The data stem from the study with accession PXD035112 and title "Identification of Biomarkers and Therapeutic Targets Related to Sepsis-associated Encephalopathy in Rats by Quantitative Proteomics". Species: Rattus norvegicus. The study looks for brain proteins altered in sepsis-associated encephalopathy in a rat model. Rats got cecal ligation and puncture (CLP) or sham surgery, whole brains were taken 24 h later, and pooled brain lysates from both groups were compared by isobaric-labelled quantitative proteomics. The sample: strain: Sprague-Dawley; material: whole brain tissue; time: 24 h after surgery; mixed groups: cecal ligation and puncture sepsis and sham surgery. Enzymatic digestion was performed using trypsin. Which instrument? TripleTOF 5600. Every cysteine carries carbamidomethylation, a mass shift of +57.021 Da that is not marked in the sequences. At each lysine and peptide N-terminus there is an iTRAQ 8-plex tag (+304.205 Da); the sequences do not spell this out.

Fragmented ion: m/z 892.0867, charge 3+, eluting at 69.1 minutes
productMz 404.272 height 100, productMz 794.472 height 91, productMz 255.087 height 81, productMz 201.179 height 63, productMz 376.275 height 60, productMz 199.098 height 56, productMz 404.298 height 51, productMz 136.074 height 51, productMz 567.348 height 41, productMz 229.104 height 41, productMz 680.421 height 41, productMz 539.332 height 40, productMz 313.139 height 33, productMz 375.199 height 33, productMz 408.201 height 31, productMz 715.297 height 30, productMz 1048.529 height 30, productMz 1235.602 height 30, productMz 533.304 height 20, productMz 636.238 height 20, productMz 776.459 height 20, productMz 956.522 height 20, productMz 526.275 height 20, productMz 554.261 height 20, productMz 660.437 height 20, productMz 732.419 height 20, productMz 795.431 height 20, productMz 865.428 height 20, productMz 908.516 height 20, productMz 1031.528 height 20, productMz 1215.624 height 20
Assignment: VYINYYDMNAANVGWNGSTFA
Confidence: toss-up, 60%
Measured neutral mass: 2673.238 Da
Peak labels:
- 567.348: b2
- 680.421: b3
- 794.472: b4
- 1235.602: b7
- 776.459: b4-H2O
- 554.261: YINY internal
- 136.074: Imm-Y